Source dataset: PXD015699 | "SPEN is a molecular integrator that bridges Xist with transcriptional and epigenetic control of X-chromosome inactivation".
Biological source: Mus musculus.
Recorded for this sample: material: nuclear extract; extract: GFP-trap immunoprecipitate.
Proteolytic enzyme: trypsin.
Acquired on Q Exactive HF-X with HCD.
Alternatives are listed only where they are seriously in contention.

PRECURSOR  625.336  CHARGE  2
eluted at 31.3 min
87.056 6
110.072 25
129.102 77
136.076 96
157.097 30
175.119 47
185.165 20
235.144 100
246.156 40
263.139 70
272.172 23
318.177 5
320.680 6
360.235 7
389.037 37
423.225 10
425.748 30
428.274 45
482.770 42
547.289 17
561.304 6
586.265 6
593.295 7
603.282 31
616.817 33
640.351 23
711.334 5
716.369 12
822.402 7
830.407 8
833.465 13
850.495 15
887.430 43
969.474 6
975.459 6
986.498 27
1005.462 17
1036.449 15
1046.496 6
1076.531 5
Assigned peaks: {"y1 +R": 175.119, "y2 +P": 272.172, "y3 +R": 428.274, "y5 +PD": 640.351, "y5^2": 320.680, "y7 +PL": 850.495, "y7^2": 425.748, "y8^2 +N": 482.770, "y9^2 +E": 547.289, "b2 +GV": 157.097, "b8": 822.402, "y7-17": 833.465, "b6-17": 593.295, "a2": 129.102, "precursor-17^2": 616.817, "PLPD internal": 423.225, "immonium N": 87.056}
Putative peptide: GVENPLPDRPR (confident, 99%)
PTMs: none
Calculated monoisotopic mass: 1248.6575 Da
Bonds covered: 7 of 10
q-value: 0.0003
Source protein: Serine/threonine-protein kinase PLK1 (Plk1, Q07832)
Position in protein: 346-356
Measured neutral mass: 1248.657 Da
Residues the ladder does not order: G1-V2, P5-L6, P7-D8
Apparently also in the isolation window: VYVGNLGNNGNK (2+, m/z 624.82): b2 263.139, y3 318.177, y6 603.282, y7 716.369, y8 830.407, y9 887.430, y10 986.498